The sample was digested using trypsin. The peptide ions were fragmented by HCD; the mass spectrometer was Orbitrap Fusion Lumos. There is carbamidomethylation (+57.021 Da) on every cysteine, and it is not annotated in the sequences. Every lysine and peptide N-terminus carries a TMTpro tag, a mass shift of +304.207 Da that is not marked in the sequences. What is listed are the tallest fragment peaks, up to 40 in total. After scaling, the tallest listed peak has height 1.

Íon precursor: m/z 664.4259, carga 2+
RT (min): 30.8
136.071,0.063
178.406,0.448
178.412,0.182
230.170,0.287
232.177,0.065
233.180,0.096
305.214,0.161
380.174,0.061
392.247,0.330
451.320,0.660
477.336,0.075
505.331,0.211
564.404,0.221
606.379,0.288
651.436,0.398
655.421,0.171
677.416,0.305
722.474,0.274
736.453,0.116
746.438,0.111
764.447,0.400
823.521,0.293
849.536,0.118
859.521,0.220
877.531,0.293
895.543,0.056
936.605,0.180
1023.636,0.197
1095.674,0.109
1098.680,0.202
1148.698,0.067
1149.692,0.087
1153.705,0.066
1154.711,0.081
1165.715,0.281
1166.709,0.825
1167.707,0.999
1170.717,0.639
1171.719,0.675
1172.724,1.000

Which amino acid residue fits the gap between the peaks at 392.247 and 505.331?
The residue matching the gap of 113.084 is leucine or isoleucine (L/I), residue mass 113.084.

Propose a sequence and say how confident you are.
SLTASIK
Probability correct: 98%

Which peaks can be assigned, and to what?
cleaved tag	305.214
b_1	392.247
y_1	451.320
a_2	477.336
b_2	505.331
y_2	564.404
b_3	606.379
y_3	651.436
precursor-H2O^2	655.421
b_4	677.416
y_4	722.474
a_5	736.453
b_5-H2O	746.438
b_5	764.447
y_5	823.521
a_6	849.536
b_6-H2O	859.521
b_6	877.531
y_6	936.605

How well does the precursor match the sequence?
The error is +0.3 ppm, given a calculated m/z of 664.4257.

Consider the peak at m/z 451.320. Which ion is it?
The peak at m/z 451.320 is the ion y_1, which here means the last residue (K), charge 1+.

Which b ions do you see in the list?
b1, b2, b3, b4, b5 and b6.

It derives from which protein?
Filamin-B (FLNB, O75369), residues 1937 to 1943 (shared; other genes: 1).